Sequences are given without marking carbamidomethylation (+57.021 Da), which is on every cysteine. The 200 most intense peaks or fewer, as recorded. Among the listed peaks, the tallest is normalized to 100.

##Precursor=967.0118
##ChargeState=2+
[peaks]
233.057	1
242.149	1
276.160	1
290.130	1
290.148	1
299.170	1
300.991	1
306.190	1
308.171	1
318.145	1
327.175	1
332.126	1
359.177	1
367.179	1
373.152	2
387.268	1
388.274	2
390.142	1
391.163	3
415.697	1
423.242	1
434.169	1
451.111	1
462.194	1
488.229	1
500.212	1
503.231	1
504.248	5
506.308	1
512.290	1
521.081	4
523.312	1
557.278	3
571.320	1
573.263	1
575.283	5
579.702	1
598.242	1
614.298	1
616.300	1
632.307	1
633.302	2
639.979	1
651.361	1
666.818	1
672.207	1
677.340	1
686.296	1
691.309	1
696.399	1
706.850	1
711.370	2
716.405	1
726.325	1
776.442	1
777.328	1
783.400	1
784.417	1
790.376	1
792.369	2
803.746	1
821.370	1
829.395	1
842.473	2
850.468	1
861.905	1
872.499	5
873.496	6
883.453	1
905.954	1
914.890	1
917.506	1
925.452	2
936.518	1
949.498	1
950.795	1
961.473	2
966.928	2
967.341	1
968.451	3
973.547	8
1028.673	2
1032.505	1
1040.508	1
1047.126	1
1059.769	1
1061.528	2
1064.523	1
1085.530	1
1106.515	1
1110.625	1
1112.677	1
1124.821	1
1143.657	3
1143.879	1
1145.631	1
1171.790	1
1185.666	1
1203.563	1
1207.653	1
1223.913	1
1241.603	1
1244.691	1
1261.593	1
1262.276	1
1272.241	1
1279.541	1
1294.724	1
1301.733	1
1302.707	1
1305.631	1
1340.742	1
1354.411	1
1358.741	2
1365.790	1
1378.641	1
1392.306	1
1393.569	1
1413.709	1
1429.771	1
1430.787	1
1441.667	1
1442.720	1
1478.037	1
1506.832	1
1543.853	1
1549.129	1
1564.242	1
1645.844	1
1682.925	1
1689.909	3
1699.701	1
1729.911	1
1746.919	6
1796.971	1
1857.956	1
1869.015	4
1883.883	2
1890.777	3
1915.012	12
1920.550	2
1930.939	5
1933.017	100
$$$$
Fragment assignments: y3 at 387.268 | y7 at 872.499 | y8 at 973.547 | y10 at 1143.657 | y11 at 1244.691 | y12 at 1301.733 | y12++ at 651.361 | y13 at 1358.741 | y14 at 1429.771 | y16 at 1689.909 | y17 at 1746.919 | b4 at 391.163 | b5 at 504.248 | b6 at 575.283 | b7 at 632.307 | b9 at 790.376 | b12 at 1061.528 | b17 at 1645.844 | y13-H2O at 1340.742 | y17-CH4SO at 1682.925 | y17-NH3 at 1729.911 | b4-H2O at 373.152 | b6-H2O at 557.278 | b7-H2O at 614.298 | b10-CH4SO at 783.400 | b10-H2O at 829.395 | precursor at 1933.017 | internal-IAG at 242.149 | internal-IAGG at 299.170 | internal-GM[Oxidation]I at 318.145 | y14 iso1 at 1430.787
Match: SVGM[Oxidation]IAGGTGITPM[Oxidation]LQVIR - 0.99
Modifications: oxidation on M4 and oxidation on M14
Chemical formula: C82H145N23O26S2
Calculated mass: 1932.0173 Da
Precursor error: -4.2 ppm
Intensity explained: 56%
Bonds covered: 12 of 18
Species: Mus musculus
Order taken from the database: S1-V2, G10-I11, P13-Q16, I18-R19

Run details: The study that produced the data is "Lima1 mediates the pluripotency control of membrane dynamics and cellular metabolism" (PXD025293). Sample organism: Mus musculus. Sample conditions: treatment: proximity-dependent biotinylation of Lima1 interactors; extract: anti-biotin antibody enrichment of biotinylated peptides. The digesting enzyme was trypsin. Acquired on timsTOF Pro. These are deconvoluted peaks, so an ion of higher charge, the precursor included, can appear at its 1+ m/z.